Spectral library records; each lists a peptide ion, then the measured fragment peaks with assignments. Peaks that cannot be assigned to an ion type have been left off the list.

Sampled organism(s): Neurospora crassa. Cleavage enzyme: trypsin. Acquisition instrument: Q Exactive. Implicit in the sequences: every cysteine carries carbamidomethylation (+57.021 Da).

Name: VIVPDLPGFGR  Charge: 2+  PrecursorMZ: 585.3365
112.087 135 imm(R-NH3)
120.081 777 imm(F)
155.082 113 int PG
158.093 124 y(1)-NH3
169.134 86 int VP-CO
175.119 470 y(1)
183.150 113 int LP-CO
185.091 125 int PD-CO
185.165 999 a(2)
197.129 80 int VP
211.144 82 int LP
213.087 482 int PD
213.160 939 b(2)
312.155 53 int VPD
326.172 145 int PDL
429.727 74 y(8)++
436.233 97 y(4)
516.256 95 y(5)-NH3
533.284 582 y(5)
646.369 700 y(6)
761.395 136 y(7)
858.448 508 y(8)
957.519 101 y(9)
P(correct): 0.99

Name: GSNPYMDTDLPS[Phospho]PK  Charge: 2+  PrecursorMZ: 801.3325
104.053 515 imm(M)
129.103 594 y(1)-H2O
130.087 130 y(1)-NH3
136.076 401 imm(Y)
147.113 180 y(1)
226.155 148 y(2)-H2O
244.166 466 y(2)
259.106 143 b(3)
410.240 999 y(4)-H3PO4
502.192 125 b(5)-NH3
507.189 139 int PYMD
508.218 279 y(4)
523.327 185 y(5)-H3PO4
621.303 160 y(5)
854.429 243 y(8)-H3PO4
952.401 113 y(8)
985.463 337 y(9)-H3PO4
1083.442 140 y(9)
1148.540 128 y(10)-H3PO4
P(correct): 0.99

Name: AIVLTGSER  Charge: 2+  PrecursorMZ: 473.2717
112.087 125 imm(R-NH3)
157.109 59 y(1)-H2O
157.134 522 a(2)
158.092 201 y(1)-NH3
175.119 999 y(1)
185.129 421 b(2)
448.214 111 y(4)
549.264 263 y(5)
662.348 212 y(6)
761.417 245 y(7)
P(correct): 0.99